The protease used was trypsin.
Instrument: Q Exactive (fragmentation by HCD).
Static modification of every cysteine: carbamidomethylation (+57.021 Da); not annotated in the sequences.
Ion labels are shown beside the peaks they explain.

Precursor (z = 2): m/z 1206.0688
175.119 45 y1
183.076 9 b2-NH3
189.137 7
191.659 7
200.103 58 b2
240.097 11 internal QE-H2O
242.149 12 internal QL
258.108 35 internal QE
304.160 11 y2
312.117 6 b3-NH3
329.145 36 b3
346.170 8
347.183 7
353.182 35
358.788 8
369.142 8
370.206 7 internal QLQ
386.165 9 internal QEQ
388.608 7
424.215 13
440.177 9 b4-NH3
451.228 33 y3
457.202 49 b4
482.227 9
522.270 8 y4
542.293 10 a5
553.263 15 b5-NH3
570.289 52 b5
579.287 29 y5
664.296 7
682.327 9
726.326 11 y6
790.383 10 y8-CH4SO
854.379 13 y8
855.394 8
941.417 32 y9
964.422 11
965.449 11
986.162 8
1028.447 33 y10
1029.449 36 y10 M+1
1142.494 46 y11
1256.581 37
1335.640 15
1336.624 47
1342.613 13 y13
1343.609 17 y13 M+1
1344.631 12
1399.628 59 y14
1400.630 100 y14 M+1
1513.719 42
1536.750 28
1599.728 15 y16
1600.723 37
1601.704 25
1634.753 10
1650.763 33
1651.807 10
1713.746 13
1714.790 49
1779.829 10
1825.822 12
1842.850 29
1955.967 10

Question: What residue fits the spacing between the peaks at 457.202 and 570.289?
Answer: The peaks are 113.087 apart, matching leucine or isoleucine (L/I) with residue mass 113.084.

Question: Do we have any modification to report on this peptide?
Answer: Yes. Modification list: oxidation on M18.

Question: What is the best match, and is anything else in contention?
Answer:
* AQEQLQNSLGSLNSSGAM[+15.9949]GAFER: 99%